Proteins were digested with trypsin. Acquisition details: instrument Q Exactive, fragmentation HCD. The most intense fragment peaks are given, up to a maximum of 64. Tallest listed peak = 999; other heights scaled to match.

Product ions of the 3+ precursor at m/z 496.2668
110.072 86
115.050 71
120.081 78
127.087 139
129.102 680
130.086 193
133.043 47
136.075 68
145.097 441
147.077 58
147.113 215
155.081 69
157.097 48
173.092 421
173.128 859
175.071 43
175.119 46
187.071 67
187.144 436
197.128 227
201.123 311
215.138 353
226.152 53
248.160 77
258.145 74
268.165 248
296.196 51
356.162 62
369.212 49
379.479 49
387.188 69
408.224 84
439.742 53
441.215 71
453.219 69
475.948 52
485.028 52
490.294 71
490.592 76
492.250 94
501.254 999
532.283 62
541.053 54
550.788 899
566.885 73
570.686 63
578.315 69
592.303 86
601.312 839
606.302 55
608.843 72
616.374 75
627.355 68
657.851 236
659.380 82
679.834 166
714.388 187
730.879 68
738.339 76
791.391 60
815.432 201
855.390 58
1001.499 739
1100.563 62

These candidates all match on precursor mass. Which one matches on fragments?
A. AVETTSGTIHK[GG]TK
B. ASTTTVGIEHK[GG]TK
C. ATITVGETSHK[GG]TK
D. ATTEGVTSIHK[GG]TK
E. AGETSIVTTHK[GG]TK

C.

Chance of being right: 99%
Assigned peaks: 147.113: y1; 248.160: y2; 490.294: y3; 627.355: y4; 714.388: y5; 815.432: y6; 408.224: y6++; 1001.499: y8; 501.254: y8++; 1100.563: y9; 550.788: y9++; 601.312: y10++; 657.851: y11++; 173.092: b2; 129.102: y1-H2O; 130.086: y1-NH3; 492.250: y8-H2O++; 592.303: y10-H2O++; 155.081: b2-H2O; 268.165: b3-H2O; 369.212: b4-H2O; 145.097: a2; 490.592: parent-NH3+++; 157.097: internal VG; 173.128: internal TV-CO; 187.071: internal GE; 187.144: internal TI-CO; 197.128: internal TI-H2O; 201.123: internal TV; 215.138: internal TI; 258.145: internal TVG; 387.188: internal TVGE; 110.072: Imm-H